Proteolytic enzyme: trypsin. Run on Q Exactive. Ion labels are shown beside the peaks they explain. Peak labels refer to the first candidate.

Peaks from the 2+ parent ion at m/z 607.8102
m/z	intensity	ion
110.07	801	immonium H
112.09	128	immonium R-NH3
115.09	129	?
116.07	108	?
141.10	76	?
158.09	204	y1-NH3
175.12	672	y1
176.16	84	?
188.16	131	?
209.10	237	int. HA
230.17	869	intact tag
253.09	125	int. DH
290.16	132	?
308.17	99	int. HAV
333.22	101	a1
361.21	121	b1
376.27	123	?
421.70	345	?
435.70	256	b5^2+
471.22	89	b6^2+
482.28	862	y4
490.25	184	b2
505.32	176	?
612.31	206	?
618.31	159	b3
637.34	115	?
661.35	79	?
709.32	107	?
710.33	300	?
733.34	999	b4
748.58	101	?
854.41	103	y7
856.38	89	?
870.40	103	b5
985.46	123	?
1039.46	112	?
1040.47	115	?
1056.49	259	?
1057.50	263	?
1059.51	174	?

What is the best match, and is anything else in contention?
1) [TMT6plex]-MEQDHAVR, probability 99%

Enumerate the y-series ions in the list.
y1, y4 and y7.

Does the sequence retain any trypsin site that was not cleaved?
No missed sites.